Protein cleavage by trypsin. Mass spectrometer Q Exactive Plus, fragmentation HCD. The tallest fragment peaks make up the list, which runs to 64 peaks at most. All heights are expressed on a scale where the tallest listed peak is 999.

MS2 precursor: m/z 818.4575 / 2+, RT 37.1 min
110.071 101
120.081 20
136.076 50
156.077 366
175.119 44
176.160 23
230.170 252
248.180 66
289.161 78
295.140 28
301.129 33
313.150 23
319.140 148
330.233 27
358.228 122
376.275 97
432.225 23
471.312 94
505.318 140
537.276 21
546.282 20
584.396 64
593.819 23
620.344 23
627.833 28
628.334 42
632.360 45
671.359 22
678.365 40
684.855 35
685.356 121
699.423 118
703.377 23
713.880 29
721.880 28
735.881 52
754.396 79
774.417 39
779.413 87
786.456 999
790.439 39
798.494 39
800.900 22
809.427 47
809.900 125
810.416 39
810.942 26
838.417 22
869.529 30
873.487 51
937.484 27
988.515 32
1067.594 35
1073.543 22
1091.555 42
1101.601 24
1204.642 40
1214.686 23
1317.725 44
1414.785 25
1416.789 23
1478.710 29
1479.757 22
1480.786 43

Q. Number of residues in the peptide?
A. It has 10 residues.

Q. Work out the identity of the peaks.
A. y(1) (376.28); y(2) (505.32); y(3) (620.34); y(5) (838.42); y(6) (937.48); b(1) (358.23); b(2) (471.31); b(3) (584.40); b(4) (699.42); b(5) (798.49); b(6) (869.53); y(4)-CH4SO (703.38); y(5)-CH4SO (774.42); y(6)-CH4SO (873.49); y(7)-CH4SO (988.52); y(8)-CH4SO (1101.60); y(9)-CH4SO (1214.69); b(8)-CH4SO (1067.59); a(1) (330.23); precursor-CH4SO^2 (786.46); intact tag (230.17)

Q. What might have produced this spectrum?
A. [+229.1629]-QLIDVAM[+15.9949]DEK[+229.1629] - 0.99

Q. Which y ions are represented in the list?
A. y1, y2, y3, y5 and y6.

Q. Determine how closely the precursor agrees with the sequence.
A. The error is +3.0 ppm, given a calculated m/z of 818.4550.